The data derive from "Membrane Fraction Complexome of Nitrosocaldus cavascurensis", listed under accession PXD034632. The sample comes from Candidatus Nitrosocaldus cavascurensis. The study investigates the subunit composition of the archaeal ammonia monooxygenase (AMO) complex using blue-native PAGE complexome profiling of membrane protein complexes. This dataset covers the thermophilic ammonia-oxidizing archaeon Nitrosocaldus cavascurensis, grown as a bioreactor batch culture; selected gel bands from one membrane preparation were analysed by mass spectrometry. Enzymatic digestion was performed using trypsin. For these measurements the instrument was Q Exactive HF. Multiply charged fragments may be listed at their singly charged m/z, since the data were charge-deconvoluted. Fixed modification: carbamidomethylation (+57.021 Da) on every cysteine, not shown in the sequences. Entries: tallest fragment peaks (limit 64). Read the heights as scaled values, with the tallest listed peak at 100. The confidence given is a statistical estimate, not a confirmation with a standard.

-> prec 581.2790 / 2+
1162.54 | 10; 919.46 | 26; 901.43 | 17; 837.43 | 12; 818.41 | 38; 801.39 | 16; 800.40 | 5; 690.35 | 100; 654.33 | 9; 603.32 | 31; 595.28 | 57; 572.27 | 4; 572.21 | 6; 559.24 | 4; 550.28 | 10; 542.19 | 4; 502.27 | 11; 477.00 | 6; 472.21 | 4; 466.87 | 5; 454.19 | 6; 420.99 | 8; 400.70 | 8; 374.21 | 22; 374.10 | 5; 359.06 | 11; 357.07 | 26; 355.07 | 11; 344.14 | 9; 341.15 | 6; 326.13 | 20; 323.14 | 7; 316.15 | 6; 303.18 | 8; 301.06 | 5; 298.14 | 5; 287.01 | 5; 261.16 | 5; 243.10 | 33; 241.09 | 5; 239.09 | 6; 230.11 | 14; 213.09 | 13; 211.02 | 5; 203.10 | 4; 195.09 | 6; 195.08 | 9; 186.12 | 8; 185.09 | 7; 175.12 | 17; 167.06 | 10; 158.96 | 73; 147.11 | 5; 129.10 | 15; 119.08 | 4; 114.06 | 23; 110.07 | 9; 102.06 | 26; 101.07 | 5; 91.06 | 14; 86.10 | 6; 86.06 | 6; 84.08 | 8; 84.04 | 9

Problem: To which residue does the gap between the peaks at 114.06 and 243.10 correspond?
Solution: Measured gap 129.04 versus residue mass 129.04: a match to glutamate (E).

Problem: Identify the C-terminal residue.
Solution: Residue: arginine (R).

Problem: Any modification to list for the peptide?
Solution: Yes. The peptide carries the following: acetylation on the N-terminus.

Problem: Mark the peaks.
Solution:
y1 +R: 175.12
y2 +Q: 303.18
y3 +A: 374.21
y4 +Q: 502.27
y5 +T: 603.32
y6 +S: 690.35
y7 +Q: 818.41
y8 +T: 919.46
b1 +(+42.01)-A: 114.06
b2 +E: 243.10
b3 +T: 344.14
b4 +Q: 472.21
b5 +S: 559.24
y7-H2O: 800.40
y7-NH3: 801.39
y7-H2O^2: 400.70
b3-H2O: 326.13
b4-H2O: 454.19
a1: 86.06
a3: 316.15
parent-H2O^2: 572.27
internal-TQ: 230.11
imm(E-H2O): 84.04
imm(Q): 101.07
imm(E): 102.06

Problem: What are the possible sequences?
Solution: (+42.01)-AETQSTQAQR
Probability correct: 99%

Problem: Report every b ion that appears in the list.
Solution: b1, b2, b3, b4 and b5.